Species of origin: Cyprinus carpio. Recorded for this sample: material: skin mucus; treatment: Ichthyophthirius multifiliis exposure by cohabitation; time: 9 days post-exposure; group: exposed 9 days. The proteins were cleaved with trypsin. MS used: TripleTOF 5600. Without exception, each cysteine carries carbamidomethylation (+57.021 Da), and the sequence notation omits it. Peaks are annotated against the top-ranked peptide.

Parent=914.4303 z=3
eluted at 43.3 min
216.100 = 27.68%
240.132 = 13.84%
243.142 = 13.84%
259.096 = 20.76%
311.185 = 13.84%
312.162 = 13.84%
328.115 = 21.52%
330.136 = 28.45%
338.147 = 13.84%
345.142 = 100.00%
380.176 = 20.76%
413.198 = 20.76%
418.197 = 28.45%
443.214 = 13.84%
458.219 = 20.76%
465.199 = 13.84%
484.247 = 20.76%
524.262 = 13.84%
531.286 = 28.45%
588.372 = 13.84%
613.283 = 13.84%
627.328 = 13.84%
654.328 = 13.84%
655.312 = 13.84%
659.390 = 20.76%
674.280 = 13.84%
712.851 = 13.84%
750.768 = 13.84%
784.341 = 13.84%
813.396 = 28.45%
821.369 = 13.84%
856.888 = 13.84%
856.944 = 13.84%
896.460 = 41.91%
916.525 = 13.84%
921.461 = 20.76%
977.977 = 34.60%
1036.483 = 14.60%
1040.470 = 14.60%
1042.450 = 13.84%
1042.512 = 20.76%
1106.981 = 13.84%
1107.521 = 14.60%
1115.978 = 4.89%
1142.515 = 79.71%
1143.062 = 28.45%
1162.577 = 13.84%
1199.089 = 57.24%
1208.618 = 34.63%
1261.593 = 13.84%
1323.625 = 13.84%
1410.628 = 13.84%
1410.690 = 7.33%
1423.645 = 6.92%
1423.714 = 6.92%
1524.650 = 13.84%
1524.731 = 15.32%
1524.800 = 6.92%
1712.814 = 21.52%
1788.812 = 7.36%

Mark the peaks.
418.197 → y3 +NER
531.286 → y4 +L
659.390 → y5 +K
916.525 → y7 +KE
1208.618 → y9 +YE
1410.690 → y11 +SD
1524.731 → y12 +N
813.396 → y13++ +T
1712.814 → y14 +S
977.977 → y16++ +LE
1042.512 → y17++ +E
1142.515 → y19++ +AE
1199.089 → y20++ +I
216.100 → b2 +TN
345.142 → b3 +E
458.219 → b4 +I
328.115 → b3-NH3
259.096 → internal-EE
443.214 → internal-EIAE

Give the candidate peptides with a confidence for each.
#1 TNEIAEELESTNSDYEKEKLNER 99%

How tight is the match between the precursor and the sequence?
Calc. m/z 914.4298, error +0.6 ppm.